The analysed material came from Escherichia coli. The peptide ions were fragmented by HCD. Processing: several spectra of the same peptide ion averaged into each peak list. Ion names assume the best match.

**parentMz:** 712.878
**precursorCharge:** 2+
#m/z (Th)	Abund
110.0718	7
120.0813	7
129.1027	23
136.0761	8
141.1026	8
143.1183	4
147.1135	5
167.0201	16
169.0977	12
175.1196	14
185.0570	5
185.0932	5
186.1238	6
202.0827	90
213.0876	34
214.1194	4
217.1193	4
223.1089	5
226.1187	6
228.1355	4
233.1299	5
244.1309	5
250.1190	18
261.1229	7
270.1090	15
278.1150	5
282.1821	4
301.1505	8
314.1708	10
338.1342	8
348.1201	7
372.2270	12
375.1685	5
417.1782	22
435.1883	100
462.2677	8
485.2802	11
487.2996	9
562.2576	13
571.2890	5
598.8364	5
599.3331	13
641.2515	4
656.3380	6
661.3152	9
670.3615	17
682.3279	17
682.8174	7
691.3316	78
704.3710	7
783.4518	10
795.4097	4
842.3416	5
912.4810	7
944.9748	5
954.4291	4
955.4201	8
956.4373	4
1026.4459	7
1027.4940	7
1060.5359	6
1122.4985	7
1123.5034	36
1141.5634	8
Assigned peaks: 175.1196 is y1 +R; 462.2677 is y4 +SSI; 599.3331 is y5 +H; 670.3615 is y6 +A; 783.4518 is y7 +L; 912.4810 is y8 +E; 1027.4940 is y9 +D; 1141.5634 is y10 +N; 571.2890 is y10++; 656.3380 is y12++ +GL; 143.1183 is a2; 704.3710 is precursor-NH3++; 110.0718 is immonium H
Sequence: LGLNDELAHSSIR (prob. 99%)
Modified residues: none; Chemical formula: C60H101N19O21; Protein: Cysteine desulfurase IscS (iscS, P0A6B7); Order taken from the database: G2-L3, S10-I12